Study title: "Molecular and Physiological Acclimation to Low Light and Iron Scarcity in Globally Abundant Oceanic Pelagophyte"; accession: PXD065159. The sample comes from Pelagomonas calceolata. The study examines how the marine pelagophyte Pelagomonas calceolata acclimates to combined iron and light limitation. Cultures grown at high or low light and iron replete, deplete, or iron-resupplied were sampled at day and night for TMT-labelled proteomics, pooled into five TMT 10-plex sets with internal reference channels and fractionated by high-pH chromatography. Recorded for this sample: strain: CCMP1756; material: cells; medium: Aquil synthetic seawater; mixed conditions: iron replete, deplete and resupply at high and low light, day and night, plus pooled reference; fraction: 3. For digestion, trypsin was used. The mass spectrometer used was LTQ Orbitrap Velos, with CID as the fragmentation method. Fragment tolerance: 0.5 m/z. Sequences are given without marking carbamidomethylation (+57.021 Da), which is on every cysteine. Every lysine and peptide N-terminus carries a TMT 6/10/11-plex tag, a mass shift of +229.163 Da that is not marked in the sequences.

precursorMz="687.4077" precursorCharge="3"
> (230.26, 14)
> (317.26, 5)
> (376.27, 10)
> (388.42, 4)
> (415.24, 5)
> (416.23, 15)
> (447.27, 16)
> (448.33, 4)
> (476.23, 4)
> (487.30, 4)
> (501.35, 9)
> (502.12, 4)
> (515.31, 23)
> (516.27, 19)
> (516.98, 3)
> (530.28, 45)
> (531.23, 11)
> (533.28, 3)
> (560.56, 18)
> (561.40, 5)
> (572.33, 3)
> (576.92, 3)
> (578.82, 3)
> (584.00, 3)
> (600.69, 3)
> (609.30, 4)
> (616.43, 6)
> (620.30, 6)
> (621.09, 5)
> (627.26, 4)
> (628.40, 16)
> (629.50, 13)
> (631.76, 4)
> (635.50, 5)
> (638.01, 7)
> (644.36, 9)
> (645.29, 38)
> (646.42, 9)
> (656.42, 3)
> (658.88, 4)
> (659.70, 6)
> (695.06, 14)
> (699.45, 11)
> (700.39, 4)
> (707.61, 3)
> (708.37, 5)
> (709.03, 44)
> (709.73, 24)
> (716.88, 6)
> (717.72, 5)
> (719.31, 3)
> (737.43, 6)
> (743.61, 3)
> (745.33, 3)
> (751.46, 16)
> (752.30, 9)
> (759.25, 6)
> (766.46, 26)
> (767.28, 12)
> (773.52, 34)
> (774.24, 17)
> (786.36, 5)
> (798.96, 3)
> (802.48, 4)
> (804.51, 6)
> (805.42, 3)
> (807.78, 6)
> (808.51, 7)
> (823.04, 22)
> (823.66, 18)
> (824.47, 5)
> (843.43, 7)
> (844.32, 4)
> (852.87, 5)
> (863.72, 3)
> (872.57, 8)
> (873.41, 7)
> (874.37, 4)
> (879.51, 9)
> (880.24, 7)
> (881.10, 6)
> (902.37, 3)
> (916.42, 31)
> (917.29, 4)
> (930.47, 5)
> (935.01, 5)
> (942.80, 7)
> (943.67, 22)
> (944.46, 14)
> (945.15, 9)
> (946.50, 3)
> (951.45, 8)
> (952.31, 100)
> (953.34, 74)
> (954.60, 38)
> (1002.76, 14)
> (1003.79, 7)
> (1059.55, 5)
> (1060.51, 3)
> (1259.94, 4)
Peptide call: SVVLASGSEKEVLQR (confident, 99%)
Cleavages seen: 10 of 14 | Protein: Delta-1-pyrroline-5-carboxylate synthase (PECAL_4P00880, A0A8J2SHU9) | Protein positions: 253-267 | Organism: Pelagomonas calceolata | Observed mass: 2059.201 Da | Residues the ladder does not order: V2-L4, E11-L13
Fragment annotation: 530.28: b9²⁺; 709.03: b10²⁺; 773.52: y12²⁺ or b11²⁺; 515.31: y4 or b3; 823.04: y13²⁺ or b12²⁺; 943.67: b14²⁺; 628.40: b4; 416.23: y3 or b2; 699.45: b5; 879.51: b13²⁺; 501.35: y6²⁺; 644.36: y5; 872.57: y14²⁺; 638.01: y9²⁺; 843.43: b7; 716.88: y11²⁺; 930.47: b8; 317.26: b1; 1059.55: b9; 609.30: y8²⁺; 487.30: a3; 700.39: b5 isotope; 844.32: b7 isotope; 1060.51: b9 isotope